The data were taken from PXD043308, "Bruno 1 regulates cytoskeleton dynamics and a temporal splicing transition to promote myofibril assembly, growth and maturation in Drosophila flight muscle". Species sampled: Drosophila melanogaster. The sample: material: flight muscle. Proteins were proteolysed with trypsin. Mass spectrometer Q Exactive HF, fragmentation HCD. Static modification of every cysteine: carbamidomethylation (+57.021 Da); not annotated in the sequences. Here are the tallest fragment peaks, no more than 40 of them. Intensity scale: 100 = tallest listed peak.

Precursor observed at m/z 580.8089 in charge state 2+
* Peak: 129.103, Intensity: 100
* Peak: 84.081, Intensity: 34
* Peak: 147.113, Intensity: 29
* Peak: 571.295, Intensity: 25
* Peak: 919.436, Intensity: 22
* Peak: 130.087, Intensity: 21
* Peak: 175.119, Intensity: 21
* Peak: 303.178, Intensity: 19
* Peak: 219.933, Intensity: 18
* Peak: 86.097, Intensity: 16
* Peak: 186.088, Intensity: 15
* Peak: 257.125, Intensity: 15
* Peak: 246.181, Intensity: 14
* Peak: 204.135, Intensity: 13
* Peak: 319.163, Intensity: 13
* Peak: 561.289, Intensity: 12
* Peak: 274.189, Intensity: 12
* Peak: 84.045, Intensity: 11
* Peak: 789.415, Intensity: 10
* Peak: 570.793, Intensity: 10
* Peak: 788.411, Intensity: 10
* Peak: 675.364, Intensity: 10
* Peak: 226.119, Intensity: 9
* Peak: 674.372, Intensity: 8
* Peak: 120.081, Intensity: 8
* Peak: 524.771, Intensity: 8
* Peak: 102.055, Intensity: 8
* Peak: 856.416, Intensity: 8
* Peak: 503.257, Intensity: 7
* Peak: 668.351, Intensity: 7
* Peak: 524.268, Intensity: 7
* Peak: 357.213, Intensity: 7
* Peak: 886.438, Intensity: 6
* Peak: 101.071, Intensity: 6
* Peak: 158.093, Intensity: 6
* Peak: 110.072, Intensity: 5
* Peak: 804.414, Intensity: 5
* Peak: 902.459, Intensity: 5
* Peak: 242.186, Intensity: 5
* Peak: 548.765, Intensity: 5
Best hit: LKDEEASLQK
Reliability: 90%
Modified residues: none
Chemical formula: C49H85N13O19
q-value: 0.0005
Source protein: Epidermal growth factor receptor pathway substrate clone 15, isoform A (Eps-15, Q9W111)
Protein positions: 546-555
Observed mass: 1159.603 Da
Order taken from the database: E5-L8
Ions assigned: y1-H2O 129.103, immonium K-NH3 84.081, y1 147.113, y8 919.436, y1-NH3 130.087, immonium L/I 86.097, immonium E-H2O 84.045, y6 675.364, y9 2+ 13C 524.771, immonium E 102.055, y9 2+ 524.268, b3 357.213, b8 886.438, immonium Q 101.071, y7 804.414, b2 242.186